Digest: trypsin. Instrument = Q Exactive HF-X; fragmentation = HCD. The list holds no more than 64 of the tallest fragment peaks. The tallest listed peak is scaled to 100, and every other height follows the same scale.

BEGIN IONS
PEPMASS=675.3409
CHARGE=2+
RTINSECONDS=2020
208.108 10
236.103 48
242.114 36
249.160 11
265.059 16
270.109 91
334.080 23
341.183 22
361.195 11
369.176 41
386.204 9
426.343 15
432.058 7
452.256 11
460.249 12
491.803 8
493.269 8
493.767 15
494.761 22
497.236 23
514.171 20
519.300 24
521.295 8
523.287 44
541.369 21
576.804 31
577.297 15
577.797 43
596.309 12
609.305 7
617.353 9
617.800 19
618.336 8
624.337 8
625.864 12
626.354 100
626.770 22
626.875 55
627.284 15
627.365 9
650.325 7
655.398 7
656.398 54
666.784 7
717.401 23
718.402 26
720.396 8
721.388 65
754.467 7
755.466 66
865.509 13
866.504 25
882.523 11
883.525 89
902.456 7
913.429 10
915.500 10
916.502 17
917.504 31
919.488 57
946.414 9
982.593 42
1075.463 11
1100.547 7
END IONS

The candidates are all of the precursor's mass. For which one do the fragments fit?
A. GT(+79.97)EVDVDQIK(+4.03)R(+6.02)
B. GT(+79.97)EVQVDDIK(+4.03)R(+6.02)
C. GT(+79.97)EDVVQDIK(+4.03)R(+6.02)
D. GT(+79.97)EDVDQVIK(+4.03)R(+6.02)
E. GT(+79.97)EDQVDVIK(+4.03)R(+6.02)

Selected: B, GT(+79.97)EVQVDDIK(+4.03)R(+6.02). Matched ions (b and y): 4 for A, 7 for B, 4 for C, 3 for D and 3 for E.

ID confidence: 0.99
Assignments:
426.343 → y(3)
541.369 → y(4)
656.398 → y(5)
755.466 → y(6)
883.525 → y(7)
982.593 → y(8)
491.803 → y(8)++
865.509 → y(7)-H2O
866.504 → y(7)-NH3
270.109 → b(3)-H3PO4
369.176 → b(4)-H3PO4
497.236 → b(5)-H3PO4
596.309 → b(6)-H3PO4
626.354 → parent-H3PO4++